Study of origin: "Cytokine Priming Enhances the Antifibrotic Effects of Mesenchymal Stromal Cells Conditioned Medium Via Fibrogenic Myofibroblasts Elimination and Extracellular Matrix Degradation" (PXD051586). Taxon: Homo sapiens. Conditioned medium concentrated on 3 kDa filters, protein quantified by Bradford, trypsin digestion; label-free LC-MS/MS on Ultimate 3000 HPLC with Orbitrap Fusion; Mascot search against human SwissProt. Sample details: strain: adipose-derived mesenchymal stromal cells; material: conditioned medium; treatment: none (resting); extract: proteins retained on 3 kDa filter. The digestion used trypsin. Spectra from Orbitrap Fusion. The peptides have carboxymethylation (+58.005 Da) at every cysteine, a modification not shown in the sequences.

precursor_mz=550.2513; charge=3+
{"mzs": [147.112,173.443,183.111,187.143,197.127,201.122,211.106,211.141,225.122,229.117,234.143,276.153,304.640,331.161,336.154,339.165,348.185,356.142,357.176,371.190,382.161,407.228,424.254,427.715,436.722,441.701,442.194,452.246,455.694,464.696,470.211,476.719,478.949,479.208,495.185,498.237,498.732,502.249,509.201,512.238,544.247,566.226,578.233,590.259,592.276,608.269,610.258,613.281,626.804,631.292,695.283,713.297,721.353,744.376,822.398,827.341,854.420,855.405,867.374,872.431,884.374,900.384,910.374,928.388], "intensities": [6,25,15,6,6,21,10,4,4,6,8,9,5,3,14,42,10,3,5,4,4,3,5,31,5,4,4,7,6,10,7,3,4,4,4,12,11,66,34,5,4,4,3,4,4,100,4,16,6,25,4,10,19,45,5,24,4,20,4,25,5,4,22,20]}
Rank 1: FNAHGDANTIVCNSK
Match probability: 99%
Formula: C68H105N21O25S
Error: +0.6 ppm
Intensity explained: 37%
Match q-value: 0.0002
Source protein: Galectin-1 (LGALS1, P09382)
Protein positions: 50-64
Species: Homo sapiens
Order taken from the database: F1-H4, G5-A7
Ion assignments: 147.11 = y1, 234.14 = y2, 304.64 = y5²⁺, 331.16 = y3-NH3, 348.19 = y3, 455.69 = b9-H2O²⁺, 464.70 = b9²⁺, 470.21 = b4, 509.20 = y4, 512.24 = b10-H2O²⁺, 544.25 = precursor-H2O³⁺, 590.26 = y11²⁺, 608.27 = y5, 695.28 = b7-H2O, 713.30 = b7, 721.35 = y6, 822.40 = y7, 827.34 = b8, 910.37 = b9-H2O, 928.39 = b9